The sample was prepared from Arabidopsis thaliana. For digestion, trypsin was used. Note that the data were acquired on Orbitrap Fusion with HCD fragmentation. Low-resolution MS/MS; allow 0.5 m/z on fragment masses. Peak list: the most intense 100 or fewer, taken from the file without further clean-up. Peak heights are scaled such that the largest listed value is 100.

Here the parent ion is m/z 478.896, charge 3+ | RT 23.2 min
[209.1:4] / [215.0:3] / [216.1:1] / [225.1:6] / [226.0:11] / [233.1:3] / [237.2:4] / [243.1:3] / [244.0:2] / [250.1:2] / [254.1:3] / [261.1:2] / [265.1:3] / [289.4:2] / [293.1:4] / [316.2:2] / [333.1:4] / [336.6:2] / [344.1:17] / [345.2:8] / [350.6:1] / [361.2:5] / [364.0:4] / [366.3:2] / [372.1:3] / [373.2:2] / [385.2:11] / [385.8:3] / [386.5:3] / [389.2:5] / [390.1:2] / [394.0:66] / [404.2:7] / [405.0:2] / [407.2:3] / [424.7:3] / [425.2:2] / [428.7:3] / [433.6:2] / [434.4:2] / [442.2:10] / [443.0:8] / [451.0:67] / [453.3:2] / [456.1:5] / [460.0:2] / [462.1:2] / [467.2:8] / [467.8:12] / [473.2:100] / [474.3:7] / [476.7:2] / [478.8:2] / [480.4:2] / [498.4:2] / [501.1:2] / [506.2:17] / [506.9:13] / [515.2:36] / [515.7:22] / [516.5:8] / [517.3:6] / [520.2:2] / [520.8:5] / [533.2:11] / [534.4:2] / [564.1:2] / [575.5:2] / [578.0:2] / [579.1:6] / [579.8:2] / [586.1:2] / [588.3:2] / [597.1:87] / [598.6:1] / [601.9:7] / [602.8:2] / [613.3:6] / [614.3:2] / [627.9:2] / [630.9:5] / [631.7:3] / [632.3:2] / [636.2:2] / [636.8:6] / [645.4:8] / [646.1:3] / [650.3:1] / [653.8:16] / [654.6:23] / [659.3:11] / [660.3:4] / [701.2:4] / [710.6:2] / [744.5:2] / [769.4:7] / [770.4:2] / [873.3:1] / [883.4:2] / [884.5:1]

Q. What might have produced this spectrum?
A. QNYENPREATGR
Estimated confidence: 0.99

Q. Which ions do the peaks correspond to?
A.
226.0 b2-17
243.1 b2
333.1 y3
344.1 y9(3+)
385.2 y7-17(2+) or y7-18(2+)
394.0 y7(2+)
404.2 y4
405.0 y4 13C
451.0 y8(2+)
473.2 parent-18(3+)
506.2 y9-18(2+)
515.2 y9(2+)
533.2 y5
534.4 y5 13C
597.1 y10(2+)
653.8 y11(2+)

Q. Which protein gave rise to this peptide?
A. Cytochrome f (petA, P56771), residues 42 to 53.

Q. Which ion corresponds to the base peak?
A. m/z 473.2 corresponds to parent-18(3+), i.e. the whole peptide after loss of water.

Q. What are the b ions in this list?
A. b2.